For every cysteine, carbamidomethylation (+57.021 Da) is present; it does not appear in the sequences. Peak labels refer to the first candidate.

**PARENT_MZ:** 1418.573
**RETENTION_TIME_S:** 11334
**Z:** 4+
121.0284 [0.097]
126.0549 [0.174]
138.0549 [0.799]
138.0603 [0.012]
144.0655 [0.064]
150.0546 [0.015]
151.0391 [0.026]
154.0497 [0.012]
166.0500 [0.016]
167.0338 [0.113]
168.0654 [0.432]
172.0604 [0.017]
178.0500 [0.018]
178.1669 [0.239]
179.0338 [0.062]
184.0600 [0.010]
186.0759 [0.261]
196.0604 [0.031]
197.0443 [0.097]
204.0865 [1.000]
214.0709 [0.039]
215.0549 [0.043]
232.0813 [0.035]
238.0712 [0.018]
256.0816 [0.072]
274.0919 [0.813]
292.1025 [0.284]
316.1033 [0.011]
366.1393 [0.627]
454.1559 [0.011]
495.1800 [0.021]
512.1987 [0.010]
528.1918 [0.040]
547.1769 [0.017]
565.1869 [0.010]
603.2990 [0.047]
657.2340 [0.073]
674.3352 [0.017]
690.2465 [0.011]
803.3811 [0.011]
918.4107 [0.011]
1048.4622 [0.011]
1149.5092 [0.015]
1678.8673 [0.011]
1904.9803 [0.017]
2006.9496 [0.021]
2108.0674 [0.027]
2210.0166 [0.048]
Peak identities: y5 (603.30); y6 (674.34); y7 (803.38); y9 (1048.46); y10 (1149.51); oxonium HexNAc fragment (138.05); oxonium HexNAc fragment (144.07); oxonium HexNAc-2H2O (168.07); oxonium HexNAc-H2O (186.08); oxonium HexNAc (204.09); oxonium NeuAc-H2O (274.09); oxonium NeuAc (292.10); oxonium HexHexNAc (366.14); oxonium HexHexNAcFuc (512.20); oxonium Hex2HexNAc (528.19); oxonium HexHexNAcNeuAc (657.23); Y0 (2006.95); Y1 (2210.02)
Best hit: AVISMLN[Glycan:HexNAc6Hex7Fuc1NeuAc4]ETMNEAPEETK with an M+1 precursor (confidence 0.90)
Monoisotopic mass: 5669.2192 Da
Matched intensity: 78%
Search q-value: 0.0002
Source protein: Excitatory amino acid transporter 2 (Slc1a2, P43006)
Taxon: Mus musculus
Observed mass: 5670.263 Da (M+1 peak)
Residues the ladder does not order: A1-E8, M10-N11, P14-K18

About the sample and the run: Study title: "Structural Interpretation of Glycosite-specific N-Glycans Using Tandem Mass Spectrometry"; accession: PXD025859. Conditions of this sample: organism: Mus musculus; material: brain; treatment: untreated; extract: C18 desalting, MAX then HILIC glycopeptide enrichment. Proteins were digested with trypsin. Fragmentation by HCD; spectra measured on Orbitrap Fusion Lumos.